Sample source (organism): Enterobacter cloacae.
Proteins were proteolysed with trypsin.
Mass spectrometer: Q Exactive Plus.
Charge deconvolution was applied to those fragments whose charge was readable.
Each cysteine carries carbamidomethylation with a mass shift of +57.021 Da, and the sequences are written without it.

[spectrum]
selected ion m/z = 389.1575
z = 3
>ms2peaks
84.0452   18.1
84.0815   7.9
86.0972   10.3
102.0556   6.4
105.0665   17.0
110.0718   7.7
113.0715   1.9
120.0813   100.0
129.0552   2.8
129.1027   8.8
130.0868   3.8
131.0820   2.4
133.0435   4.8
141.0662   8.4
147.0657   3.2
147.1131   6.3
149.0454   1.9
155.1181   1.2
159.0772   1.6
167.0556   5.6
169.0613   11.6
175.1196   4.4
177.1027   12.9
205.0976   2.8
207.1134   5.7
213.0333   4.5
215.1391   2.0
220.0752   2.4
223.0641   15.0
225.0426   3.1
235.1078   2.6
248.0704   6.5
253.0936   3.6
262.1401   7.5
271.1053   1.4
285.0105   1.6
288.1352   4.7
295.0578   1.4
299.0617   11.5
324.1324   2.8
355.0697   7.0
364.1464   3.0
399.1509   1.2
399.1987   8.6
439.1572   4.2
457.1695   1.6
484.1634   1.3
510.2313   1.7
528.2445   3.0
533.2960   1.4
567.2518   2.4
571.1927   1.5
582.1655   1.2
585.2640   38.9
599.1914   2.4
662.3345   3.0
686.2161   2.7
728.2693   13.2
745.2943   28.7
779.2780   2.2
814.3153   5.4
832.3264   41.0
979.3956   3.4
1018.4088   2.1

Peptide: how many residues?
Peptide length = 10 residues.

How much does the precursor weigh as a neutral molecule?
The m/z less the proton mass (1.00728), all multiplied by 3, is 1164.451 Da.

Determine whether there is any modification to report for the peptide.
No, none.

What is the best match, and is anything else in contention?
EGFSCGEHDK - 99%

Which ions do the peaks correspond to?
m/z 84.05: imm(E-H2O)
m/z 84.08: imm(K-NH3)
m/z 102.06: a1
m/z 110.07: imm(H)
m/z 120.08: imm(F)
m/z 129.10: y1-H2O
m/z 130.09: y1-NH3
m/z 133.04: imm(C(cam))
m/z 147.11: y1
m/z 159.08: a2
m/z 169.06: b2-H2O
m/z 177.10: internal GF-CO
m/z 205.10: internal GF
m/z 207.11: internal FS-CO
m/z 220.08: internal SC-CO
m/z 235.11: internal FS
m/z 248.07: internal SC
m/z 253.09: internal HD
m/z 262.14: y2
m/z 324.13: internal GEH
m/z 364.15: y6-H2O++
m/z 399.20: y3
m/z 439.16: internal GEHD
m/z 484.16: internal CGEH
m/z 510.23: y4-H2O
m/z 528.24: y4
m/z 567.25: y5-H2O
m/z 585.26: y5
m/z 728.27: y6-NH3
m/z 745.29: y6
m/z 814.32: y7-H2O
m/z 832.33: y7
m/z 979.40: y8
m/z 1018.41: y9-H2O

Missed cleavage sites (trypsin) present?
No site was missed.

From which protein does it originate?
Putative NAD(P)H nitroreductase (HWQ14_18470, A0A7H8ULE5), residues 144 to 153 (other genes whose proteins hold it: 1).

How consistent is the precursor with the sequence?
+0.1 ppm, based on a calculated m/z of 389.1575.